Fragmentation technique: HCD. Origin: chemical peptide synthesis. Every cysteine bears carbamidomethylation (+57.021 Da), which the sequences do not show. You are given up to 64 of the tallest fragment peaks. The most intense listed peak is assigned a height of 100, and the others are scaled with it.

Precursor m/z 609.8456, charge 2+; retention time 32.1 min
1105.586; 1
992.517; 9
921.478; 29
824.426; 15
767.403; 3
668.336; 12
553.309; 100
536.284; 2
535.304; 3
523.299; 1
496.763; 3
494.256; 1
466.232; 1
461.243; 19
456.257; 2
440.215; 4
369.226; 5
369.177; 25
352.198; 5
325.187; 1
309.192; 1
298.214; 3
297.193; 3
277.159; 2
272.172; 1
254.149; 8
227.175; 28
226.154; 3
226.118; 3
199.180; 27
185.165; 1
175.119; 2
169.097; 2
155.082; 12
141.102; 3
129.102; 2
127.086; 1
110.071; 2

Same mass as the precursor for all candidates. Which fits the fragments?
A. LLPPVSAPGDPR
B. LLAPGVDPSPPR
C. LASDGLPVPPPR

B fits best. Matched b and y ions stand at 7 for A, 14 for B and 5 for C.

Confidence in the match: 0.99
Ions assigned: 127.086 [int(PG-CO)], 141.102 [int(AP-CO)], 155.082 [int(PG)], 169.097 [int(AP)], 175.119 [y1], 199.180 [a2], 226.118 [int(APG)], 227.175 [b2], 254.149 [int(PGV)], 272.172 [y2], 298.214 [b3], 325.187 [int(APGV)], 352.198 [y3-NH3], 369.177 [int(PGVD)], 369.226 [y3], 456.257 [y4], 461.243 [y9²⁺], 466.232 [int(PGVDP)], 496.763 [y10²⁺], 535.304 [y5-H2O], 536.284 [y5-NH3], 553.309 [y5], 668.336 [y6], 767.403 [y7], 824.426 [y8], 921.478 [y9], 992.517 [y10]